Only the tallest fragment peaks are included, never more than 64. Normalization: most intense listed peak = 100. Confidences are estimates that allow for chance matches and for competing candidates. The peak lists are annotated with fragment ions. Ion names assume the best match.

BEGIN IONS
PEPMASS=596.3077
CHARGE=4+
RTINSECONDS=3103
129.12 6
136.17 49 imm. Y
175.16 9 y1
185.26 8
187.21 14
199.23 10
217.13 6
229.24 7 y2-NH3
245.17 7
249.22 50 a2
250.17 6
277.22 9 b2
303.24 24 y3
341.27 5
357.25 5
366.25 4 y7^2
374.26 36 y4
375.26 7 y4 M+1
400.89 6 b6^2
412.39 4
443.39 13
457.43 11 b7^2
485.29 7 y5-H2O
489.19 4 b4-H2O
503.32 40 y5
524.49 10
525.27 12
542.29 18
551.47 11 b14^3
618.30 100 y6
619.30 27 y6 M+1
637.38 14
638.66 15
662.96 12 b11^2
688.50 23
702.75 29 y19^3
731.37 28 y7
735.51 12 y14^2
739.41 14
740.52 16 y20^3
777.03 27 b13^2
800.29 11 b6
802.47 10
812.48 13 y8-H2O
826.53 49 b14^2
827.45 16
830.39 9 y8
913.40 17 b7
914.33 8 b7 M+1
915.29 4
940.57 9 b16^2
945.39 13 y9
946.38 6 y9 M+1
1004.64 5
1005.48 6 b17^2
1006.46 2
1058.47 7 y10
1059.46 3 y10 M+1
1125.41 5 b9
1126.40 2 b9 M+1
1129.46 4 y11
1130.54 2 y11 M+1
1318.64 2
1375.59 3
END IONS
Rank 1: YIN[Deamidated]DRHLPDKAIDVIDEAGAR
Reliability: 80%
Alternative assignments: YINDR[Deamidated]HLPDKAIDVIDEAGAR (10%)

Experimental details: The peptides come from proteins digested with trypsin. MS2 spectra: HCD, acquired on Orbitrap Fusion. Expect fragment mass errors of up to 0.5 m/z.